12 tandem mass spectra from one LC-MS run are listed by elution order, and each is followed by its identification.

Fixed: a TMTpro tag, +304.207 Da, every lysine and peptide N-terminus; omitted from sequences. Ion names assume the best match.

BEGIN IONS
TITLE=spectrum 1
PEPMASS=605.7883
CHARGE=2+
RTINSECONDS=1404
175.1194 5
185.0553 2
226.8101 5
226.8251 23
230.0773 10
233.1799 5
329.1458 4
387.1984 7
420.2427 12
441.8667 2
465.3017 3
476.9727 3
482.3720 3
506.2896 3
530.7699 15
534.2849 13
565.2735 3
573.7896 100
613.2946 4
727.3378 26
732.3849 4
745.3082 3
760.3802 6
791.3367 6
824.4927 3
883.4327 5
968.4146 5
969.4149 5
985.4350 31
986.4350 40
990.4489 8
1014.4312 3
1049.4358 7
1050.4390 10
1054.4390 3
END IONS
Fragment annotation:
- prec-CH4SO 2+, 573.79
- y6-CH4SO, 727.34
- b2, 534.28
- b1, 420.24
- y3-CH4SO, 387.20
- b4, 760.38
- y6, 791.34
- y1, 175.12
- y5-CH4SO, 613.29
- a4, 732.38
- a2, 506.29
Possible identities:
#1 DNPEM[Oxidation]ER (very likely)
Formula: C42[13C]7H80N12[15N]2O19S
Theoretical neutral mass: 1209.5620 Da

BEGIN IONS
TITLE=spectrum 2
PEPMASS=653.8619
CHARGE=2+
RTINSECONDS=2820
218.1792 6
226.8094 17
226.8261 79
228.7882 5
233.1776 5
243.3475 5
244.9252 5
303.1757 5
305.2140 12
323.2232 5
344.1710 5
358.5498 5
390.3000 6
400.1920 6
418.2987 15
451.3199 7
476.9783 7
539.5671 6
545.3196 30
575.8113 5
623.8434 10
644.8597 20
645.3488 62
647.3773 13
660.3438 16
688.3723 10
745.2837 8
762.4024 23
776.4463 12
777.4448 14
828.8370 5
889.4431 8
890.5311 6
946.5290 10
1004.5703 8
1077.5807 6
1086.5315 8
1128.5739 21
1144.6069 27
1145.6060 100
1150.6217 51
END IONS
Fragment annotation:
- prec-NH3 2+, 645.35
- y4, 545.32
- b4, 762.40
- prec-H2O 2+, 644.86
- y5, 660.34
- b3, 647.38
- intact tag, 305.21
- b6, 946.53
- y2-NH3, 344.17
Possible identities:
#1 RADDALWR (very likely)
Formula: C51[13C]7H92N16[15N]2O16
Theoretical neutral mass: 1305.7114 Da

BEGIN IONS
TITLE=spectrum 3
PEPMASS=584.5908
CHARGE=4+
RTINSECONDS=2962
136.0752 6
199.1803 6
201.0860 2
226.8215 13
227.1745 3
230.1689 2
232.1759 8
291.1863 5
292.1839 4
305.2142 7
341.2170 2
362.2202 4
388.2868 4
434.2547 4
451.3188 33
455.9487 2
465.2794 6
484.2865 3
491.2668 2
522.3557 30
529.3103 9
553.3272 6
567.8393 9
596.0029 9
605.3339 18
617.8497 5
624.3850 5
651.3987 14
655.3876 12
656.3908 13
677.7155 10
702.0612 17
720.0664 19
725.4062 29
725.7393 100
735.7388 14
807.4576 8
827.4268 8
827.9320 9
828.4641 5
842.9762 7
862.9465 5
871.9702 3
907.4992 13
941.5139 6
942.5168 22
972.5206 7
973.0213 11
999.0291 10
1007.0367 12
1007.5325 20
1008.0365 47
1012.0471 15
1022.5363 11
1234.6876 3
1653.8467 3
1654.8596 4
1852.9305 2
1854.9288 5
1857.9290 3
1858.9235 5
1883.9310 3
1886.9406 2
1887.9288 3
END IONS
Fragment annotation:
- y1, 451.32
- y2, 522.36
- y6, 942.52
- b10 3+, 605.33
- y3, 651.40
- b10 2+, 907.50
- b4-NH3 2+, 567.84
- b8 2+, 807.46
- b9 2+, 842.98
- intact tag, 305.21
- b6 3+, 465.28
- Y immonium, 136.08
- b5-NH3 2+, 624.39
- b1, 434.25
- b7 3+, 484.29
Possible identities:
#1 EREKLEGYAEAK (near certain)
Formula: C85[13C]21H174N20[15N]6O31
Theoretical neutral mass: 2334.3365 Da

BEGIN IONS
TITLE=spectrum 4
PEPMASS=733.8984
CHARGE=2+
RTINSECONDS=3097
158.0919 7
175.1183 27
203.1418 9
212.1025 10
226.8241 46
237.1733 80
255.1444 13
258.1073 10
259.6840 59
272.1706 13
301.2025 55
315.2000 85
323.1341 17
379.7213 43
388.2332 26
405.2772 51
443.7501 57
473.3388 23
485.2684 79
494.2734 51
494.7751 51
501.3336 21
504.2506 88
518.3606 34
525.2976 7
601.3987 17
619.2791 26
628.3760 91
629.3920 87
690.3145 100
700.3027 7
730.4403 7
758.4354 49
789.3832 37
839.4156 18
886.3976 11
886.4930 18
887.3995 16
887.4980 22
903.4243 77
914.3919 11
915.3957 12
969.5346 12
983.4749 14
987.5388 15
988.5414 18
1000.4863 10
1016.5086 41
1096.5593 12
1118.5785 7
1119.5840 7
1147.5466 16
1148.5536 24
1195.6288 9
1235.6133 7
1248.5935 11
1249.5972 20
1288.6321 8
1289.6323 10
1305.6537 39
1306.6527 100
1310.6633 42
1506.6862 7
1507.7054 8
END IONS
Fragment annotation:
- y6, 628.38
- y1, 175.12
- b5, 839.42
- b7, 983.47
- y2-NH3, 255.14
- y2, 272.17
- b8, 1096.56
- b9, 1195.63
- b2, 525.30
- y1-NH3, 158.09
Possible identities:
#1 GYQADGSLVPR (very likely)
Formula: C58[13C]7H104N16[15N]2O20
Theoretical neutral mass: 1465.7850 Da

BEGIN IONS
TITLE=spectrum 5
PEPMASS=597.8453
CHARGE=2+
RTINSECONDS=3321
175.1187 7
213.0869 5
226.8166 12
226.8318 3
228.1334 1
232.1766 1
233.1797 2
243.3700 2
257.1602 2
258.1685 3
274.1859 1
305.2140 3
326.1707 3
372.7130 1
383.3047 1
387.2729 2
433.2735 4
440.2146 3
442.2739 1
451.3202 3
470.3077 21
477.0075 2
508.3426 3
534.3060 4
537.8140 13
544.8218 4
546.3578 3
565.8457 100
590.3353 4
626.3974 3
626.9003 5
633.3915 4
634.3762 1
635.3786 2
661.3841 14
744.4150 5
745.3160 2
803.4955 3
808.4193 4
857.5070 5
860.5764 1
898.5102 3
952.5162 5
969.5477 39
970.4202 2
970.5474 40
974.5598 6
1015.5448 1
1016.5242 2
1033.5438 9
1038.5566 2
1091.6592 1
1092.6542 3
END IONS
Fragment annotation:
- prec-CH4SO 2+, 565.85
- y4-CH4SO, 470.31
- b4, 661.38
- y1, 175.12
- b6-CH4SO, 857.51
- y6-H2O, 744.42
- b2, 433.27
- y4, 534.31
- b5, 808.42
- a4, 633.39
- b3, 546.36
- intact tag, 305.21
- y2-NH3, 257.16
- y3, 387.27
- y2, 274.19
Possible identities:
#1 GAIDM[Oxidation]IVR (very likely)
Formula: C45[13C]7H92N12[15N]2O15S
Theoretical neutral mass: 1193.6763 Da

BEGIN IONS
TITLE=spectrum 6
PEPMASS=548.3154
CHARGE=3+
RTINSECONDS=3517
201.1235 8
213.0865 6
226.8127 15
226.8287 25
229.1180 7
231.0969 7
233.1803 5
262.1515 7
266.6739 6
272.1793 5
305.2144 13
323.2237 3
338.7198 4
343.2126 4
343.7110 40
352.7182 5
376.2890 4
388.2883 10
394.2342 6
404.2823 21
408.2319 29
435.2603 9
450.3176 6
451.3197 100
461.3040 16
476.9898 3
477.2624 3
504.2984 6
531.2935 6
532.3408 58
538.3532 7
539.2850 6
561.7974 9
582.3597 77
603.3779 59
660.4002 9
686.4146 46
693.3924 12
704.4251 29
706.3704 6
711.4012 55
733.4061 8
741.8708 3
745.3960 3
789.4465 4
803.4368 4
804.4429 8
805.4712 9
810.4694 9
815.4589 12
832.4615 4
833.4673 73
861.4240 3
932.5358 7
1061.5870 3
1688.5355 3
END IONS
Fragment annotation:
- y1, 451.32
- y2, 582.36
- b6, 833.47
- b4, 603.38
- b3, 532.34
- y3, 711.40
- b5-H2O, 686.41
- b5, 704.43
- b1, 404.28
- b2, 461.30
- intact tag, 305.21
- y3-H2O, 693.39
- b6-H2O, 815.46
- a6, 805.47
- y4, 810.47
- int EV-CO, 201.12
- b7, 932.54
- int EV, 229.12
- int TE, 231.10
- int TE-H2O, 213.09
- a1, 376.29
- b8, 1061.59
Possible identities:
#1 VGAATEVEMK (near certain)
Formula: C59[13C]14H125N13[15N]4O22S
Theoretical neutral mass: 1641.9257 Da

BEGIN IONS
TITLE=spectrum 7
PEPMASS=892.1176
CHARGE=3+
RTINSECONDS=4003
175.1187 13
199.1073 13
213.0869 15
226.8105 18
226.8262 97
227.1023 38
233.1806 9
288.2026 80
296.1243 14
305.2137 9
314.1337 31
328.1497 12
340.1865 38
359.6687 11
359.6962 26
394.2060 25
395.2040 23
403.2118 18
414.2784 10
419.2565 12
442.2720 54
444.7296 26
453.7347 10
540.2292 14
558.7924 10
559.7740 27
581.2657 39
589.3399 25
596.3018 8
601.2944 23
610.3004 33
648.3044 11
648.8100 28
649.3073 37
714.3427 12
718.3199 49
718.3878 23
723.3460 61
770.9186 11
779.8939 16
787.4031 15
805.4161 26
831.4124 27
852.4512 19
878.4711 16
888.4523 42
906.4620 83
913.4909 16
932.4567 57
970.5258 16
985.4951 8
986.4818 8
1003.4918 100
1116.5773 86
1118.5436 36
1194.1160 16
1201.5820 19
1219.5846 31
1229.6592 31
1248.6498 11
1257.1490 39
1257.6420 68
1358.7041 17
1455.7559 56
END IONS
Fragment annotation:
- y9, 1003.49
- y10, 1116.58
- b5, 906.46
- b10 2+, 723.35
- y8, 932.46
- y13, 1455.76
- b1, 442.27
- y6, 718.32
- b5-H2O, 888.45
- y5, 581.27
- int PEI, 340.19
- int PE, 227.10
- b7, 1118.54
- b8 2+, 610.30
- y11, 1229.66
- b8, 1219.58
- int TPD, 314.13
- b7 2+, 559.77
- y7, 831.41
- b5-H2O 2+, 444.73
- b4, 805.42
- b3 2+, 359.70
- b4-H2O 2+, 394.21
- b2, 589.34
- y3, 395.20
- b3, 718.39
- b8-H2O 2+, 601.29
- b8-H2O, 1201.58
- b4 2+, 403.21
- y12, 1358.70
- a5, 878.47
- b11 2+, 779.89
- int PD, 213.09
- b4-H2O, 787.40
- int PDTPE, 540.23
- int TPD-H2O, 296.12
- y1, 175.12
- int TP, 199.11
- b10-H2O 2+, 714.34
- int TPE, 328.15
- y6 2+, 359.67
- y10 2+, 558.79
- a1, 414.28
- b5 2+, 453.73
- intact tag, 305.21
- b6-H2O, 985.50
Possible identities:
#1 HFESTPDTPEIIATIHGEGYR (near certain)
Formula: C113[13C]7H181N29[15N]2O38
Theoretical neutral mass: 2673.3359 Da

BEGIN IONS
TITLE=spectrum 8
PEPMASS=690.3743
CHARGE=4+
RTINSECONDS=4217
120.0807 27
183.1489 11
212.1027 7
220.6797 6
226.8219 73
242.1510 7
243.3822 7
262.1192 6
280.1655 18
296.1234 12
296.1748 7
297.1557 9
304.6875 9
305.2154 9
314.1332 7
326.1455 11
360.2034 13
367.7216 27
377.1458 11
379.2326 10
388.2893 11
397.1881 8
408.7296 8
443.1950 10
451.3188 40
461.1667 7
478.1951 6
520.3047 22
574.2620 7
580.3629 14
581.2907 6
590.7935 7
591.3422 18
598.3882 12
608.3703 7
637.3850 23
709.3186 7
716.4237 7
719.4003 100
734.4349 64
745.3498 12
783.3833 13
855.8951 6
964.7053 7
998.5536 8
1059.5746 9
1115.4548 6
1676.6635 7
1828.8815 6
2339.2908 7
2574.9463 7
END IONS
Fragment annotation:
- b4, 719.40
- y4, 734.43
- y1, 451.32
- y4 2+, 367.72
- y3, 637.39
- b2, 520.30
- b3, 591.34
- y2, 580.36
- int PNN, 326.15
- int AQP, 297.16
- intact tag, 305.22
- y7, 1059.57
- b7-H2O, 998.55
- y4-H2O, 716.42
- int IQ, 242.15
- int PN, 212.10
Possible identities:
#1 TNAQPISVIQIDDPNNPGEK (very likely)
Formula: C107[13C]14H198N28[15N]4O40
Theoretical neutral mass: 2757.4794 Da

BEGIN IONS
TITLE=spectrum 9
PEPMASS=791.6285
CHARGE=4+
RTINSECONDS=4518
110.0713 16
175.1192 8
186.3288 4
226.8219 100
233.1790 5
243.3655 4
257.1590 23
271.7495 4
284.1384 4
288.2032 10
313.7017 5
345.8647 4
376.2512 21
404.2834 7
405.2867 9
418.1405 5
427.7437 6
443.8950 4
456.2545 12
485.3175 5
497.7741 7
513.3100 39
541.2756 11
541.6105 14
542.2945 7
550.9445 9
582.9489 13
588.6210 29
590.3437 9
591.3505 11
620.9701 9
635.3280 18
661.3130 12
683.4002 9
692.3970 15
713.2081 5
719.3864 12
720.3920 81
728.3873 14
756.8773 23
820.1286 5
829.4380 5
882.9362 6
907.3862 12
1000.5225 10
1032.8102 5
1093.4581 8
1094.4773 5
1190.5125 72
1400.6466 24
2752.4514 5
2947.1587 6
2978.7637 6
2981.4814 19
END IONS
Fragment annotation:
- y9, 1190.51
- b2, 513.31
- b15 3+, 588.62
- y11, 1400.65
- b2 2+, 257.16
- b13 2+, 756.88
- b1, 376.25
- b11 2+, 635.33
- H immonium, 110.07
- y5, 661.31
- b7 2+, 456.25
- y7, 907.39
- y2, 288.20
- b16 3+, 620.97
- y1, 175.12
- y8, 1093.46
- b8-H2O 2+, 497.77
- b9 2+, 542.29
- b6 2+, 427.74
- a2, 485.32
- b3 2+, 313.70
- int PW, 284.14
Possible identities:
#1 AHIGGNGTAGEWGHNPLPWMDEDELR (near certain)
Formula: C132[13C]7H204N38[15N]2O43S
Theoretical neutral mass: 3162.4902 Da

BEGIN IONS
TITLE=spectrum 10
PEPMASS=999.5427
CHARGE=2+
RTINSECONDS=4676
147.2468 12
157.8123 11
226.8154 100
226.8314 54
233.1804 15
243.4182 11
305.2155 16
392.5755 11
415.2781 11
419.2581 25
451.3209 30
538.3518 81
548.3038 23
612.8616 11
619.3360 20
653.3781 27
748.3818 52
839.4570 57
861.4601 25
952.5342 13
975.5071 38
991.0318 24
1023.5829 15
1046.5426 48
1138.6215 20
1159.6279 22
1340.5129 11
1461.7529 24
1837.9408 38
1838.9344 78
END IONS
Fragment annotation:
- y2, 538.35
- y4, 839.46
- b4, 748.38
- b7, 1046.54
- b6, 975.51
- y1, 451.32
- y3, 653.38
- b5, 861.46
- b1, 419.26
- prec-NH3 2+, 991.03
- b2, 548.30
- b8, 1159.63
- b3, 619.34
- intact tag, 305.22
- y6, 1023.58
- y5, 952.53
Possible identities:
#1 NEAELNALWDSK (near certain)
Formula: C76[13C]14H142N18[15N]4O28
Theoretical neutral mass: 1997.0715 Da

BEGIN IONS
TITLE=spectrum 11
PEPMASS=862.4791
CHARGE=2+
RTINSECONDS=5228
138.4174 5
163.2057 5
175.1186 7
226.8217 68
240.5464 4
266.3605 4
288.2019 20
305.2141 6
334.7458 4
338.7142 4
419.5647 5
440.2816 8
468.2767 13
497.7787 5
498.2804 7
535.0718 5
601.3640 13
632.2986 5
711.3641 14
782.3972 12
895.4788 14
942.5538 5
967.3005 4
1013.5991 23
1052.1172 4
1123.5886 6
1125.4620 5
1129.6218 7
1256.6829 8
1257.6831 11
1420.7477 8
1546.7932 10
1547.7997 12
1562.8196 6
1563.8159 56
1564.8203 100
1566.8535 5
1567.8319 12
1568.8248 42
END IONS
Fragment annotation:
- y9, 1013.60
- y2, 288.20
- b3, 711.36
- b5, 895.48
- b1, 468.28
- y5, 601.36
- b4, 782.40
- y11 iso1, 1257.68
- a1, 440.28
- y11, 1256.68
- y1, 175.12
- intact tag, 305.21
- b7, 1123.59
- y8, 942.55
Possible identities:
#1 YQDALVELAELR (near certain)
Formula: C71[13C]7H127N17[15N]2O24
Theoretical neutral mass: 1722.9477 Da

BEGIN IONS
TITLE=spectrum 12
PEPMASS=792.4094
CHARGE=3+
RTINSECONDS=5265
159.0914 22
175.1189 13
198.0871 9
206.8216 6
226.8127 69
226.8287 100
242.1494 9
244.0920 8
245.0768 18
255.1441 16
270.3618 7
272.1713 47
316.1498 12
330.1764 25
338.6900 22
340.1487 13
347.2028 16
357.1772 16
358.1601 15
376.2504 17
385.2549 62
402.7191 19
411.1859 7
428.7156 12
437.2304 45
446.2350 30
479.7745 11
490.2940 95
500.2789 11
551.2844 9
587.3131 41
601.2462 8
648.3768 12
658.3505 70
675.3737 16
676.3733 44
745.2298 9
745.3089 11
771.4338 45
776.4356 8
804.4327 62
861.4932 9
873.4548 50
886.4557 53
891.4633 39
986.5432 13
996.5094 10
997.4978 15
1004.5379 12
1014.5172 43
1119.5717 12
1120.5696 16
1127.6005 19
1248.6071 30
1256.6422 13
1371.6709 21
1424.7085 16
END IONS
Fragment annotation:
- b2, 490.29
- y6, 658.35
- y3, 385.25
- b4, 804.43
- y8, 886.46
- b5-H2O, 873.45
- y2, 272.17
- y7, 771.43
- b3, 676.37
- y9, 1014.52
- y5, 587.31
- b5, 891.46
- b8, 1248.61
- W immonium, 159.09
- y12, 1371.67
- y10, 1127.60
- int DE, 245.08
- b1, 376.25
- y2-NH3, 255.14
- int LQD, 357.18
- b7 iso1, 1120.57
- int IDE, 358.16
- y9-NH3, 997.50
- y11, 1256.64
- int IDE-H2O, 340.15
- b6-H2O, 986.54
- y1, 175.12
- b7, 1119.57
- b6, 1004.54
- int SID, 316.15
- a3, 648.38
- y4, 500.28
- y9-H2O, 996.51
- int LQ, 242.15
- int QD, 244.09
- a4, 776.44
Possible identities:
#1 ANWQSIDELQDIASDLPR (near certain)
Formula: C97[13C]7H164N26[15N]2O35
Theoretical neutral mass: 2374.2089 Da

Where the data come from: The peptides result from digestion with trypsin. What were the spectra measured on? Orbitrap Fusion Lumos.